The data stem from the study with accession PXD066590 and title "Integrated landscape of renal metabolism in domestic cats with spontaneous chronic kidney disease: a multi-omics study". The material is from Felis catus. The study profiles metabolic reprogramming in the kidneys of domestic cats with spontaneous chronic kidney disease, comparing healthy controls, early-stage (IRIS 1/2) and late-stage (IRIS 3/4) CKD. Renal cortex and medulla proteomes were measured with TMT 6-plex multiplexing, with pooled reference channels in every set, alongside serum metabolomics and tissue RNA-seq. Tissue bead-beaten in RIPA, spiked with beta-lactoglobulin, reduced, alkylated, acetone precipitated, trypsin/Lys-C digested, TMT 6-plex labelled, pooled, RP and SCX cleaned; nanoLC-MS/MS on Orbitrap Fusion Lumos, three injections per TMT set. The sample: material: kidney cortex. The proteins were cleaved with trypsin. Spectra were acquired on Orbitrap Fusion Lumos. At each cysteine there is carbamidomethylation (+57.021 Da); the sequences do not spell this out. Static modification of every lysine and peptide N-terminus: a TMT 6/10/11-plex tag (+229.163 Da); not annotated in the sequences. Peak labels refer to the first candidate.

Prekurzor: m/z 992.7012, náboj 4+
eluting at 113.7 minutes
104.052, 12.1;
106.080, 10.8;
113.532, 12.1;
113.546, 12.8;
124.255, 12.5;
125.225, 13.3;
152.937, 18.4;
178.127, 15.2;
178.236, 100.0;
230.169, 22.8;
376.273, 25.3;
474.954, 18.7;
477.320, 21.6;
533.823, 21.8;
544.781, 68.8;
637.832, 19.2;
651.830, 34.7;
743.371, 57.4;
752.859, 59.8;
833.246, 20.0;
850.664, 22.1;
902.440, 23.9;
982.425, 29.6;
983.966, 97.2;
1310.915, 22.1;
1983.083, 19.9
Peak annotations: 376.273: y1 +K, 477.320: y2 +T, 743.371: y11(2+), 544.781: b8(2+), 651.830: b10(2+) +VD, 752.859: b12(2+) +SD, 902.440: b15(2+) +LGE, 104.052: Imm-M, 230.169: intact tag
Peptide call: IEHTYTGGVDSDLGEAMSDCDPDGPLMCHTTK
Conf.: uncertain
Neutral mass: 3966.776 Da